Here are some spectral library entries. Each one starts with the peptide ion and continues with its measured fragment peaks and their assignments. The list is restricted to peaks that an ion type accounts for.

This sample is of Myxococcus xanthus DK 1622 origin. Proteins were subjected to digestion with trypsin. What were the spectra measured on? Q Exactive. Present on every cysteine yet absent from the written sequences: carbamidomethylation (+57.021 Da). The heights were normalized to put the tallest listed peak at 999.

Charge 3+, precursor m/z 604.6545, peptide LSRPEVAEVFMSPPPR
171.113	166 (internal VA)
173.128	91 (a2)
175.119	400 (y1)
201.087	89 (internal AE)
201.124	112 (b2)
229.119	138 (internal EV)
233.642	263 (y4^2+)
272.170	102 (y2)
352.198	148 (y3-NH3)
369.224	321 (y3)
441.738	233 (b8^2+)
449.250	102 (y4-NH3)
466.277	999 (y4)
491.272	139 (b9^2+)
553.309	996 (y5)
666.343	102 (y6-H2O)
682.389	126 (b6)
684.349	626 (y6)
753.425	157 (b7)
831.418	392 (y7)
854.471	136 (a8)
882.468	952 (b8)
981.537	562 (b9)
1128.606	296 (b10)
Reliability: 99%

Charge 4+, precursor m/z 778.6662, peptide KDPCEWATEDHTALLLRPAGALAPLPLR
226.118	712 (b2-H2O)
227.102	228 (b2-NH3)
230.095	173 (internal PC-CO)
244.129	788 (b2)
258.090	408 (internal PC)
387.133	498 (internal PCE)
595.395	457 (y5)
627.391	173 (y18^3+)
644.249	180 (internal PCEWA)
672.928	212 (y13^2+)
717.887	285 (y26^4+)
718.138	521 (y26^4+ 13C)
718.384	450 (y26^4+ 13C2)
729.467	385 (y14^2+)
774.174	270 (precursor-H2O^4+)
774.412	756 (precursor-NH3^4+)
774.659	739 (precursor-NH3^4+ 13C)
786.010	510 (y15^2+)
821.531	982 (y16^2+)
828.134	201 (y23^3+)
871.147	181 (y24^3+)
872.051	999 (y17^2+)
924.494	247 (y25^3+)
940.593	356 (y18^2+)
956.849	967 (y26^3+)
995.186	175 (y27^3+)
998.095	213 (y19^2+)
1075.665	361 (y11)
1113.143	370 (y21^2+)
1148.663	485 (y22^2+)
1232.482	295 (b10)
1241.718	301 (y23^2+)
Reliability: 99%

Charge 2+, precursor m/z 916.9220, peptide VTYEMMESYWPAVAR
136.076	733 (Y immonium)
159.091	31 (W immonium)
169.097	64 (internal PA)
173.128	151 (a2)
175.119	280 (y1)
183.113	96 (b2-H2O)
201.123	270 (b2)
237.124	93 (internal TY-CO)
246.156	255 (y2)
261.091	137 (internal EM)
265.118	211 (internal TY)
268.165	62 (internal PAV)
293.113	397 (internal YE)
345.224	52 (y3)
346.176	245 (b3-H2O)
364.186	31 (b3)
392.130	74 (internal EMM)
394.161	203 (internal TYE)
416.261	59 (y4)
424.154	157 (internal YEM)
465.234	72 (a4)
475.221	54 (b4-H2O)
493.231	158 (b4)
496.290	109 (y5-NH3)
513.314	999 (y5)
525.202	128 (internal TYEM)
606.259	28 (b5-H2O)
624.271	88 (b5)
699.394	543 (y6)
862.456	296 (y7)
949.489	644 (y8)
1060.518	57 (y9-H2O)
1078.531	611 (y9)
1209.571	527 (y10)
1340.611	463 (y11)
1451.650	26 (y12-H2O)
1469.654	175 (y12)
Reliability: 99%

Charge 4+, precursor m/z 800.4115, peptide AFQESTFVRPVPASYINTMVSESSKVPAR
228.134	52 (internal IN)
230.114	111 (internal QE-CO)
258.108	215 (internal QE)
276.134	184 (internal FQ)
343.209	783 (y3)
347.172	232 (b3)
442.276	241 (y4)
476.215	94 (b4)
480.762	198 (y9^2+)
530.294	151 (y10^2+)
570.373	115 (y5)
595.812	84 (y11^2+)
646.330	192 (y12^2+)
657.408	186 (y6)
694.844	87 (y13-NH3^2+)
703.361	275 (y13^2+)
744.438	343 (y7)
759.900	137 (y14^2+)
832.419	111 (b15-NH3^2+)
873.476	189 (y8)
908.482	226 (y25^3+)
951.495	242 (y26^3+)
960.510	999 (y9)
968.991	290 (y18^2+)
994.180	148 (y27^3+)
1059.582	593 (y10)
1190.619	218 (y11)
1262.654	116 (b11)
1291.658	153 (y12)
1405.707	275 (y13)
Reliability: 99%

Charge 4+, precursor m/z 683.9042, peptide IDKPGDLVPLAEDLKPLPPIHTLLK
260.197	132 (y2)
270.108	258 (internal PGD)
282.182	177 (internal PLA)
316.114	234 (internal AED)
370.204	195 (b7^2+)
383.192	800 (internal PGDL)
411.221	167 (b8-NH3^2+)
429.198	143 (internal LAED)
454.265	132 (b4)
459.793	704 (y8^2+)
474.329	138 (y4)
482.262	342 (internal PGDLV)
511.290	191 (b5)
526.251	405 (internal PLAED)
611.393	165 (y5)
626.311	295 (b6)
632.385	311 (y17^3+)
639.335	225 (internal PLAEDL)
739.399	956 (b7)
821.527	362 (y7)
838.466	647 (b8)
843.003	361 (y15^2+)
899.550	136 (y16^2+)
900.045	199 (y16^2+ 13C)
900.561	161 (y8-H2O)
918.578	828 (y8)
948.071	898 (y17^2+)
1128.714	999 (y10)
Reliability: 99%

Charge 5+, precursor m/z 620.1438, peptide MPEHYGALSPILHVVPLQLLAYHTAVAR
237.135	152 (internal HV)
301.129	170 (internal HY)
318.682	143 (y6-H2O^2+)
327.688	315 (y6^2+)
336.203	134 (internal HVV)
339.203	555 (internal PLQ)
364.161	295 (internal PEH)
409.220	242 (y7^2+)
416.261	241 (y4)
444.737	315 (y8^2+)
452.287	191 (internal PLQL)
461.285	135 (internal PILH)
495.201	155 (b4)
501.280	375 (y9^2+)
517.309	764 (y5)
557.822	366 (y10^2+)
560.356	157 (internal PILHV)
596.680	160 (y16^3+)
613.340	285 (y11-NH3^2+)
621.851	191 (y11^2+)
654.369	798 (y6)
704.421	274 (y19^3+)
723.862	234 (b13^2+)
726.919	861 (y13^2+)
733.433	238 (y20^3+)
773.396	228 (b14^2+)
776.454	512 (y14^2+)
786.323	425 (b7)
817.432	832 (y7)
822.931	414 (b15^2+)
825.987	160 (y15^2+)
871.465	157 (b16^2+)
888.468	999 (y8)
894.519	299 (y16^2+)
899.405	201 (b8)
983.551	153 (y9-H2O)
1001.552	485 (y9)
1114.635	296 (y10)
1452.829	269 (y13)
Reliability: 99%